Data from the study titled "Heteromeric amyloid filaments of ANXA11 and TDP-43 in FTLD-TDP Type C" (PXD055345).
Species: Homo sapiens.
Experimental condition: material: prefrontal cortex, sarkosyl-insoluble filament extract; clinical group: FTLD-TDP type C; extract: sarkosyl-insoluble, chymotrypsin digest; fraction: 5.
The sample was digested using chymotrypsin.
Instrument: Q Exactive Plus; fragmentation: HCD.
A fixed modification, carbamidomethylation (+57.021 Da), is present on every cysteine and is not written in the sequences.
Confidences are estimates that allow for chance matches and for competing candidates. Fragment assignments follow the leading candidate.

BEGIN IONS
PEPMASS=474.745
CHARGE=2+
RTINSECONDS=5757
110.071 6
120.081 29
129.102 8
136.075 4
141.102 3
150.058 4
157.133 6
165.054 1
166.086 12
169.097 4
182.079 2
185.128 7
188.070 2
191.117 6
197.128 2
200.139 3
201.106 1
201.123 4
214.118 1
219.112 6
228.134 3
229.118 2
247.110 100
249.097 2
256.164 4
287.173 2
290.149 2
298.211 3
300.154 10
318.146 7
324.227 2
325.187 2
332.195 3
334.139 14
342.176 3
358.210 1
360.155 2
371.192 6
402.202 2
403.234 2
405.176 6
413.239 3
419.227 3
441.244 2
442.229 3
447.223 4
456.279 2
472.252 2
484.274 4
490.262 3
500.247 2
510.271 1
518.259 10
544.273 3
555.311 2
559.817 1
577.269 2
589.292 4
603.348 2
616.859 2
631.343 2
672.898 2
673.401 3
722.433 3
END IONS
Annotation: y2 at 247.110, immonium F at 120.081, b3 at 334.139, int. ADI at 300.154, b5 at 518.259, int. IA at 185.128, y3 at 318.146, a2 at 191.117, int. ADIA at 371.192, b2 at 219.112, int. IA-CO at 157.133, int. AP at 169.097, int. ALA at 256.164, y1 at 150.058, int. DI-CO at 201.123, b4 at 447.223, a5 at 490.262, int. DIAL at 413.239, int. AP-CO at 141.102, a4 at 419.227, int. IAL at 298.211, a6 at 603.348, b6 at 631.343, int. DI at 229.118, b5-H2O at 500.247
Assignment: FADIALAPM
How sure: 99%
Also possible: none
Formula: C44H69N9O12S
Monoisotopic mass: 947.4786 Da
Matched intensity: 69%
Bond coverage: 7 of 8
Taxon: Homo sapiens
Measured neutral mass: 947.475 Da
Stretches of unproven order: F1-A2